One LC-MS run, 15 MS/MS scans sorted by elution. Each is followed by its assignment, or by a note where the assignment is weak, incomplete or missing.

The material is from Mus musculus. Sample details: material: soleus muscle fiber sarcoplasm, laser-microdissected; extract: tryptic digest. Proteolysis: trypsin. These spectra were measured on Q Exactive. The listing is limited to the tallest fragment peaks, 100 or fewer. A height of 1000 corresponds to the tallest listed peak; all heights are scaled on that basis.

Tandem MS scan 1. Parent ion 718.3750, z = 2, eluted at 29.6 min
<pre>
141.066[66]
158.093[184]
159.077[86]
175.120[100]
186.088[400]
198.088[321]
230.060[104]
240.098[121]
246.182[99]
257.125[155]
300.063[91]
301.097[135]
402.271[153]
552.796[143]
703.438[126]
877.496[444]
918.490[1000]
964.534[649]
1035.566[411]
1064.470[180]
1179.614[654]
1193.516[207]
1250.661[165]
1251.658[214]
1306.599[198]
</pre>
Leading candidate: NAAGSASSSTSLK(+27.99)VK, 0.85
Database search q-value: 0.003
Explained peaks: [(1179.614, "y12"), (964.534, "y9"), (877.496, "y8"), (1035.566, "y10"), (186.088, "b2"), (1251.658, "y13 M+1"), (158.093, "a2"), (1250.661, "y13"), (257.125, "b3"), (402.271, "y3"), (552.796, "y11-H2O 2+"), (703.438, "y6"), (240.098, "b3-NH3"), (246.182, "y2"), (159.077, "internal-SA"), (141.066, "internal-SA-H2O")]

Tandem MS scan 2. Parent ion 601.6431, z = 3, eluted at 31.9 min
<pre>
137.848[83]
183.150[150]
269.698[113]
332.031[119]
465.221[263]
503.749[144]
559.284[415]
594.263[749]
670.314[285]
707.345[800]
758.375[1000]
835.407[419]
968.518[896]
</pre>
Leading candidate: GQHAAEIQPLAQSH(+15.99)ATK, 0.35
Explained peaks: [(758.375, "y7"), (968.518, "y9"), (707.345, "b7"), (594.263, "b6"), (835.407, "b8"), (559.284, "y5"), (670.314, "y6-NH3"), (465.221, "b5")]

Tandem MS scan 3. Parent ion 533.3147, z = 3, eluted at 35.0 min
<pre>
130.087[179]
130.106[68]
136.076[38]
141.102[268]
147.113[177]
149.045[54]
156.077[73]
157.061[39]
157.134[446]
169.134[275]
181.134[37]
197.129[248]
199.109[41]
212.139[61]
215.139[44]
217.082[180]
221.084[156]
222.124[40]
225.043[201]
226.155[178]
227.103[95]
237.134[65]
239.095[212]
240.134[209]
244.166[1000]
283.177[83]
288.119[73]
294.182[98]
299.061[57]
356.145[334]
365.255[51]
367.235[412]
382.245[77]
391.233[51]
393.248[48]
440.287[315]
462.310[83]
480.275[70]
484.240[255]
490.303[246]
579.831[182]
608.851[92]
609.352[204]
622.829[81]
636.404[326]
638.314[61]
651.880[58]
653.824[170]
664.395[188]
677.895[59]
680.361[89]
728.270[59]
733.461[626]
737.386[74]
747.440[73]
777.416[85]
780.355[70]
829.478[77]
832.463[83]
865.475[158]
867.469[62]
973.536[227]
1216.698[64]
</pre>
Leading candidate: (+57.02)-KPVPEEKPPVPVPK, 0.45; or K(+57.02)PVPEEKPPVPVPK, 0.20
Too few site-determining ions to place the modification firmly.
Explained peaks, assuming the first: [(244.166, "y2"), (733.461, "y7"), (367.235, "y7 2+"), (356.145, "internal-PEE"), (636.404, "y6"), (440.287, "y4"), (484.240, "internal-PEEK"), (490.303, "internal-PPVPV"), (579.831, "b10 2+"), (130.087, "y1-NH3"), (226.155, "y2-H2O"), (147.113, "y1"), (865.475, "b7"), (294.182, "internal-PVP"), (608.851, "y11 2+"), (680.361, "internal-PVPEEK"), (283.177, "b2"), (382.245, "b3"), (737.386, "b6"), (1216.698, "y11"), (677.895, "b12 2+"), (391.233, "internal-PPVP"), (393.248, "internal-PVPV")]

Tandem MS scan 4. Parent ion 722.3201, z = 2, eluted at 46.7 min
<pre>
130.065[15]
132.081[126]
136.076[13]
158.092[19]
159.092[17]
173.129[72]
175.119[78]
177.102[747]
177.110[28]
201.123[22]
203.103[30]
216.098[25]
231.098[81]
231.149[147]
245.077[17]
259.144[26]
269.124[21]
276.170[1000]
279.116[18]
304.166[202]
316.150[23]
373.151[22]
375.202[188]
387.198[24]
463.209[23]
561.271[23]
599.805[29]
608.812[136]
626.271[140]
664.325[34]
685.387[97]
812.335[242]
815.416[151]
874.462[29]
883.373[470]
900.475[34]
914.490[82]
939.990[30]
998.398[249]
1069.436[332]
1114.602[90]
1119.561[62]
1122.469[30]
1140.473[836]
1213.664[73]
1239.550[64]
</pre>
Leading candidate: (+57.02)-FVAADAGEYQC(+57.02)R, 0.85
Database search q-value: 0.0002
Explained peaks: [(276.170, "a2"), (1140.473, "y10"), (177.102, "a1"), (883.373, "y7"), (1069.436, "y9"), (998.398, "y8"), (812.335, "y6"), (304.166, "b2"), (375.202, "b3"), (626.271, "y4"), (175.119, "y1"), (1239.550, "y11"), (1122.469, "y10-H2O"), (561.271, "b5"), (463.209, "y3"), (158.092, "y1-NH3"), (136.076, "immonium Y")]

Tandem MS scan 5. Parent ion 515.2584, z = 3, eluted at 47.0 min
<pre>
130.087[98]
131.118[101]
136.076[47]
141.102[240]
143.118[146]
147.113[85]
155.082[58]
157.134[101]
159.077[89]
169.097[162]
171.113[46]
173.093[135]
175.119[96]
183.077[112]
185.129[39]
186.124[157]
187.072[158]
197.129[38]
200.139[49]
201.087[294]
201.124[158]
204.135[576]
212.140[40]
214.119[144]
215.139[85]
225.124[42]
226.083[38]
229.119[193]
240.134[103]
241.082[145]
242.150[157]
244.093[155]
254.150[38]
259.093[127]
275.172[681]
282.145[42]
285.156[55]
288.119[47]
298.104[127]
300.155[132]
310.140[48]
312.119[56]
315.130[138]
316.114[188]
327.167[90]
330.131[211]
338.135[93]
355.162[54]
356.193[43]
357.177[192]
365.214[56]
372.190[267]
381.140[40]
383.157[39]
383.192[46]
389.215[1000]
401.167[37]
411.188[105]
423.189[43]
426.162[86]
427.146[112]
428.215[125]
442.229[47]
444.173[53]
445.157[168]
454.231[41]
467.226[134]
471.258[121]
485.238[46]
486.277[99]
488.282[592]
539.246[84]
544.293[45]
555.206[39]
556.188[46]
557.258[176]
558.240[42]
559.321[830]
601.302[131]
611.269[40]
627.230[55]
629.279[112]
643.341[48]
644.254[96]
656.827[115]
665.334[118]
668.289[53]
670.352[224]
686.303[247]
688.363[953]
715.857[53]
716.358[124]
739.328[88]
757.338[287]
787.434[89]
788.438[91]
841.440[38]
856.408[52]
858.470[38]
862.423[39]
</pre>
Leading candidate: not identified

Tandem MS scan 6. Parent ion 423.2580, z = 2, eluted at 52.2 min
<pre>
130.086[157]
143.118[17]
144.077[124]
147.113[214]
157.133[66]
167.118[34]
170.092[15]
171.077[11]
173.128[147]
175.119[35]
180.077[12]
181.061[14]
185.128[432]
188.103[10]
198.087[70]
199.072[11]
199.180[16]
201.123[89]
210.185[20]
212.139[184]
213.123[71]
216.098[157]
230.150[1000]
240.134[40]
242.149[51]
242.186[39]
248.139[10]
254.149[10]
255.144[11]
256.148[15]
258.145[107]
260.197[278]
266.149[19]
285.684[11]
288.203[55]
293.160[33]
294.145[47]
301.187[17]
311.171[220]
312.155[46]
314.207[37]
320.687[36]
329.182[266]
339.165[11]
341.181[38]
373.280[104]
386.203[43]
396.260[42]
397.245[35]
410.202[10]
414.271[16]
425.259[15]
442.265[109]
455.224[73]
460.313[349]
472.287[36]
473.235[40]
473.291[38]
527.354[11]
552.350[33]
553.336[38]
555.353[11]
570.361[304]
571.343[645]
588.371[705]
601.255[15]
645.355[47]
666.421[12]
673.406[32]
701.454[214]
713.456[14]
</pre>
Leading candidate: (+57.02)-SLQSLLK, 0.90
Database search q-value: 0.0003
Explained peaks: [(230.150, "a2"), (588.371, "y5"), (571.343, "y5-NH3"), (460.313, "y4"), (570.361, "y5-H2O"), (260.197, "y2"), (329.182, "internal-LQS"), (311.171, "internal-LQS-H2O"), (701.454, "y6"), (147.113, "y1"), (130.086, "y1-NH3"), (216.098, "internal-QS"), (173.128, "internal-SL-CO"), (442.265, "internal-LQSL"), (258.145, "b2"), (373.280, "y3"), (201.123, "internal-SL"), (455.224, "b4-H2O"), (198.087, "internal-QS-H2O"), (242.149, "internal-LQ"), (386.203, "b3"), (240.134, "b2-H2O"), (473.235, "b4"), (242.186, "y2-H2O"), (314.207, "internal-SLL"), (285.684, "y5-H2O 2+"), (188.103, "internal-QS-CO")]

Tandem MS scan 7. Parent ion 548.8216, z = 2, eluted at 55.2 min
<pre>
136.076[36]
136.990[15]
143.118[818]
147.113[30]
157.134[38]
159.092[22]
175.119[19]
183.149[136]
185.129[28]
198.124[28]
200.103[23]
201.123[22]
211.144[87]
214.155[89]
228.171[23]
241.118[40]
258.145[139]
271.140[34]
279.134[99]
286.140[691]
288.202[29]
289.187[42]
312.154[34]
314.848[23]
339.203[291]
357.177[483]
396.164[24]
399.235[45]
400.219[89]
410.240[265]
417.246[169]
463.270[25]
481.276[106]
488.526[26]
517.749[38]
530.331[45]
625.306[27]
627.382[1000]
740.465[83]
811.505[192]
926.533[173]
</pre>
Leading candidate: LGADIIPELR, 0.30; or LGDAIIPELR, 0.30; or LGADIPIELR, 0.30
These differ by one swap of neighbours.
Explained peaks, assuming the first: [(627.382, "y5"), (143.118, "a2"), (357.177, "b4"), (926.533, "y8"), (417.246, "y3"), (183.149, "internal-IP-CO"), (214.155, "a3"), (400.219, "y3-NH3"), (211.144, "internal-IP"), (740.465, "y6"), (399.235, "y3-H2O"), (288.202, "y2"), (175.119, "y1")]

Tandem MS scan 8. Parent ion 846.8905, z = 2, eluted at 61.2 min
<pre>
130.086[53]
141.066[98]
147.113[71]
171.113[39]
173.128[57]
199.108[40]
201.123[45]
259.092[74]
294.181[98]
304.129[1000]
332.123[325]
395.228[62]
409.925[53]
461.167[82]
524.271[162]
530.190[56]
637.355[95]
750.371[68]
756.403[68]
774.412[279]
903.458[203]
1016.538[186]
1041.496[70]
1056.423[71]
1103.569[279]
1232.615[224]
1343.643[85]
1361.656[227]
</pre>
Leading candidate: N(-17.03)AYEESLEHLETFK, 0.70
Explained peaks: [(304.129, "a3"), (332.123, "b3"), (774.412, "y6"), (1103.569, "y9"), (1361.656, "y11"), (1232.615, "y10"), (903.458, "y7"), (1016.538, "y8"), (524.271, "y4"), (141.066, "a2"), (294.181, "y2"), (637.355, "y5"), (1343.643, "y11-H2O"), (461.167, "b4"), (259.092, "internal-EE"), (147.113, "y1"), (1056.423, "b9"), (756.403, "y6-H2O"), (395.228, "y3"), (173.128, "internal-SL-CO"), (130.086, "y1-NH3"), (201.123, "internal-SL")]

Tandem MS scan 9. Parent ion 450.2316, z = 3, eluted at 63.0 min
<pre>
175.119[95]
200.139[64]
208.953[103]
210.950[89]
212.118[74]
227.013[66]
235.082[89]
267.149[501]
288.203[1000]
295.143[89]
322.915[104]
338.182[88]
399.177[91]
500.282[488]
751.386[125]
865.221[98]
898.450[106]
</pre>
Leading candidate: GVFFFNHPDLR, 0.99
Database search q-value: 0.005
Explained peaks: [(288.203, "y2"), (267.149, "internal-FF-CO"), (500.282, "y4"), (751.386, "y6"), (898.450, "y7"), (175.119, "y1"), (399.177, "internal-FNH"), (295.143, "internal-FF")]

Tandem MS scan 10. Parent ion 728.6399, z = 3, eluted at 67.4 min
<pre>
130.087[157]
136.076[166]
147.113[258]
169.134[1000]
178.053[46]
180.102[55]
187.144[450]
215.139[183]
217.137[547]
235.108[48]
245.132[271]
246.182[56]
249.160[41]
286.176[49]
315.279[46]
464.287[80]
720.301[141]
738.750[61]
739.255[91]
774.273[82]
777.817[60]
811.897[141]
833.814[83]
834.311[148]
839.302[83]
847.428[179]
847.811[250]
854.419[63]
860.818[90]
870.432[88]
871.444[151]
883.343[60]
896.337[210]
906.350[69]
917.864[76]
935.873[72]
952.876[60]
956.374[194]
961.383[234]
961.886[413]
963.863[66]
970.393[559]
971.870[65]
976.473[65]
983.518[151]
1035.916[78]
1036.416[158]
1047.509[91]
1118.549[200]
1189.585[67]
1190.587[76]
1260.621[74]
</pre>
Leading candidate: LMAGQEDSNGC(+57.02)INYEAFVK and a calcium ion in place of two protons (+37.947 Da), position not fixed by the fragments, 0.90
Explained peaks: [(970.393, "y17 2+"), (217.137, "a2"), (961.886, "y17-NH3 2+"), (245.132, "b2"), (147.113, "y1"), (961.383, "y17-H2O 2+"), (136.076, "immonium Y"), (1036.416, "y18 2+ M+1"), (130.087, "y1-NH3"), (983.518, "y8"), (834.311, "y14-NH3 2+ M+1"), (870.432, "y7"), (833.814, "y14-NH3 2+"), (464.287, "y4"), (1035.916, "y18 2+"), (777.817, "y13 2+"), (246.182, "y2")]

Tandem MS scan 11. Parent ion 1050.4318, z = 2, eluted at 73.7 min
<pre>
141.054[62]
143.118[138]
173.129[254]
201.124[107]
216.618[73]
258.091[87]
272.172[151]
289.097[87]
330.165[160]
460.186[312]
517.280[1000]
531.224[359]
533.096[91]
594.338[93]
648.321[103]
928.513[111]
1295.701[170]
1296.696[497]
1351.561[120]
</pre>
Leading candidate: SIEMC(+57.02)QGDSEEWMPC(+57.02)LK, 0.90
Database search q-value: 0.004
Explained peaks: [(517.280, "y4"), (173.129, "a2"), (330.165, "b3"), (1351.561, "y11"), (201.124, "b2"), (648.321, "y5"), (289.097, "internal-C(+57.02)Q"), (258.091, "internal-PC(+57.02)")]

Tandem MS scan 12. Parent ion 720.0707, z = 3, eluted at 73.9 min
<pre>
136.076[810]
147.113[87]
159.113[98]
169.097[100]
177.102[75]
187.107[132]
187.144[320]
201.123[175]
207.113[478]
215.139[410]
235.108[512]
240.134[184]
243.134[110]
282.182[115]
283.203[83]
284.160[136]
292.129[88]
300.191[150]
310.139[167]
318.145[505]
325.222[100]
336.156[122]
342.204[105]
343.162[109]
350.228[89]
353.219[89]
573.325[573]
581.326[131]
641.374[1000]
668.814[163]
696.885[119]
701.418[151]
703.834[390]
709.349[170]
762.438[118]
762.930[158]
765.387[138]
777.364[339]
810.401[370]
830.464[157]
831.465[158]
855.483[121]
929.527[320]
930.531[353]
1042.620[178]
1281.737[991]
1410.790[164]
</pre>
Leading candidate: YATLSVLEPAAIVEKPESIK, 0.99
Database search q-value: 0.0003
Explained peaks: [(641.374, "y12 2+"), (1281.737, "y12"), (136.076, "immonium Y"), (573.325, "y5"), (235.108, "b2"), (318.145, "b3-H2O"), (207.113, "a2"), (215.139, "internal-TL"), (930.531, "y8 M+1"), (929.527, "y8"), (187.144, "internal-TL-CO"), (240.134, "internal-PAA"), (1042.620, "y9"), (201.123, "internal-LS"), (1410.790, "y13"), (831.465, "y7 M+1"), (830.464, "y7"), (701.418, "y6"), (300.191, "internal-LSV"), (187.107, "internal-SV"), (581.326, "internal-PAAIVE"), (336.156, "b3"), (855.483, "y16 2+"), (696.885, "y13-H2O 2+"), (762.438, "y14 2+"), (282.182, "internal-LSV-H2O"), (243.134, "internal-LE"), (342.204, "y6-H2O 2+"), (169.097, "internal-PA"), (159.113, "internal-SV-CO"), (353.219, "internal-PAAI"), (147.113, "y1")]

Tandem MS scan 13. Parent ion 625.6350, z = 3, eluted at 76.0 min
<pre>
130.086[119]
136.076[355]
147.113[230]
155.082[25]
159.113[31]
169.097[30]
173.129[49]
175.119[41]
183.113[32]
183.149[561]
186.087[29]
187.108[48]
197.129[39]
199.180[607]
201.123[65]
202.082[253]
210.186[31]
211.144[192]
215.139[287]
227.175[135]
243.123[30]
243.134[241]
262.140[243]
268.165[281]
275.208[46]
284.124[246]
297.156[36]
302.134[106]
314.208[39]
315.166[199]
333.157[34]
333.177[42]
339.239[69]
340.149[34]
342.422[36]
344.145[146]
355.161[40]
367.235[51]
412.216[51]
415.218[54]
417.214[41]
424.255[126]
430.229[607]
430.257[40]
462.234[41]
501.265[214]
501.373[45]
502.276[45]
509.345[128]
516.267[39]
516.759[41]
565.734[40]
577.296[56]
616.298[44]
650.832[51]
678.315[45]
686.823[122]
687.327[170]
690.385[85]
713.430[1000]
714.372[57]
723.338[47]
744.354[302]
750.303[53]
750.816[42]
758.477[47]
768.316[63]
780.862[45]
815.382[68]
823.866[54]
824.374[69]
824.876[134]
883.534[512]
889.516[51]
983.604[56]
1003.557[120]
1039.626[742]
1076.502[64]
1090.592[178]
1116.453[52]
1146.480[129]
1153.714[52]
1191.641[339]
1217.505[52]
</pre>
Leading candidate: unidentified

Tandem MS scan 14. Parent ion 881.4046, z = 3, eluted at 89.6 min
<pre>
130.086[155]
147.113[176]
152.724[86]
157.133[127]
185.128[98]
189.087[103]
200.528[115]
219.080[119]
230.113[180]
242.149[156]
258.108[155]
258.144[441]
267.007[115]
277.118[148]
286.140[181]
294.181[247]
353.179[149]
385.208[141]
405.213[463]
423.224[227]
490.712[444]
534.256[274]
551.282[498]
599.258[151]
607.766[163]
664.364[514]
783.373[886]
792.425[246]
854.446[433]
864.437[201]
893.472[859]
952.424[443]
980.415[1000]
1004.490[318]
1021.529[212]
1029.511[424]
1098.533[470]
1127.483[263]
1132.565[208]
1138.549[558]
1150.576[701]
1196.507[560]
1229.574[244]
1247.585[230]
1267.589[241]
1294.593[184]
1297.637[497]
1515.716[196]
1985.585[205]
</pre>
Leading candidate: RIEGGSS(+79.97)NVFSMFEQTQIQEFK, 0.55; or RIEGGS(+79.97)SNVFSMFEQTQIQEFK, 0.40
Too few site-determining ions to place the modification firmly.
Explained peaks, assuming the first: [(980.415, "b9"), (783.373, "b8-H3PO4"), (893.472, "y7"), (1150.576, "y9"), (1196.507, "b11-H2O"), (664.364, "y5"), (551.282, "y4"), (1297.637, "y10"), (405.213, "y3-H2O"), (490.712, "b9 2+"), (952.424, "a9"), (1029.511, "b10-H3PO4"), (534.256, "y4-NH3"), (1127.483, "b10"), (294.181, "y2"), (792.425, "y6"), (1247.585, "b12-H3PO4"), (423.224, "y3"), (1021.529, "y8"), (1132.565, "y9-H2O"), (1515.716, "y12"), (230.113, "internal-QT"), (147.113, "y1"), (607.766, "b11 2+"), (242.149, "internal-QI"), (130.086, "y1-NH3"), (258.108, "internal-EQ"), (277.118, "internal-FE"), (219.080, "internal-SM")]

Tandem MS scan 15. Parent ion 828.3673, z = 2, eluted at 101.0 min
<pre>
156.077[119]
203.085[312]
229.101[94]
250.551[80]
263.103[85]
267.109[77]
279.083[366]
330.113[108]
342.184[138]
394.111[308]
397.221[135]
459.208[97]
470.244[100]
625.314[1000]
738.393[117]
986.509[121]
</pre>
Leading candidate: MM(+15.99)DFETFLPMLQH, 0.50; or M(+15.99)MDFETFLPMLQH, 0.50
Too few site-determining ions to place the modification firmly.
Explained peaks, assuming the first: [(625.314, "y5"), (279.083, "b2"), (394.111, "b3"), (342.184, "internal-LPM"), (397.221, "y3"), (986.509, "y8"), (156.077, "y1"), (738.393, "y6"), (330.113, "b3-CH4SO"), (470.244, "internal-PMLQ"), (229.101, "internal-PM"), (263.103, "internal-DF"), (267.109, "y2-NH3")]